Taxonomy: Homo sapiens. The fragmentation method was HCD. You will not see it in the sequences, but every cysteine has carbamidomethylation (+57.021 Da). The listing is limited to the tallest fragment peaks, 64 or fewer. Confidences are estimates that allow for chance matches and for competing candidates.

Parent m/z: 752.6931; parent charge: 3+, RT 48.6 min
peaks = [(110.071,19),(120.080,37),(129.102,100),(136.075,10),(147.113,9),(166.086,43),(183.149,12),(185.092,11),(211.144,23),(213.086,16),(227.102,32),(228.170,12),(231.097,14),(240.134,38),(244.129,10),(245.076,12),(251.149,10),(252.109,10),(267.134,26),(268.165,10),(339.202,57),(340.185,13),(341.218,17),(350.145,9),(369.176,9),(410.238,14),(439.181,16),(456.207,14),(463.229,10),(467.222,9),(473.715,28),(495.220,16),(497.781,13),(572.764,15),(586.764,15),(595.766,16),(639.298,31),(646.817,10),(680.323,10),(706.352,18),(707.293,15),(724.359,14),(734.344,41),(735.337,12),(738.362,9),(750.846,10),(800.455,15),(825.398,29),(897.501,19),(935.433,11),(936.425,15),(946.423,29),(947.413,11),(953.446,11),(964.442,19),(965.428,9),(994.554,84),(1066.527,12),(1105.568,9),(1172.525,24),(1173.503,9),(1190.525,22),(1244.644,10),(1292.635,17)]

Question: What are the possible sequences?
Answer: EKEDLHPDPEIQSVKDETF
Posterior probability: 0.99

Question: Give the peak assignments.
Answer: H immonium 110.071, F immonium 120.080, y1 166.086, b3-18(2+) 185.092, internal-PD 213.086, internal-PE 227.102, internal-VK 228.170, internal-ET 231.097, b2-18 240.134, internal-KD 244.129, internal-ED 245.076, internal-LH 251.149, y2 267.134, internal-PEI 340.185, internal-HPD 350.145, b3-18 369.176, internal-PDPE 439.181, internal-DLHP 463.229, b8-18(2+) 473.715, internal-EDLH 495.220, b10-18(2+) 586.764, b10(2+) 595.766, y5 639.298, y11(2+) 646.817, internal-PDPEIQ 680.323, b6-18 734.344, b6-17 735.337, y6 738.362, b13-18(2+) 750.846, y7 825.398, y16(2+) 935.433, y8-17 936.425, b8-18 946.423, b8-17 947.413, y8 953.446, b8 964.442, y9 1066.527, b10-18 1172.525, b10-17 1173.503, b10 1190.525, y11 1292.635

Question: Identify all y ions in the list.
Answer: y1, y2, y5, y6, y7, y8, y9, y11 and y16.

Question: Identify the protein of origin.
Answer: Neural cell adhesion molecule L1-like protein (CHL1, O00533), residues 1115 to 1133.

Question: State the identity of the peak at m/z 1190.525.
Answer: The ion observed at m/z 1190.525 is b10. It represents the first 10 residues (EKEDLHPDPE), charge 1+.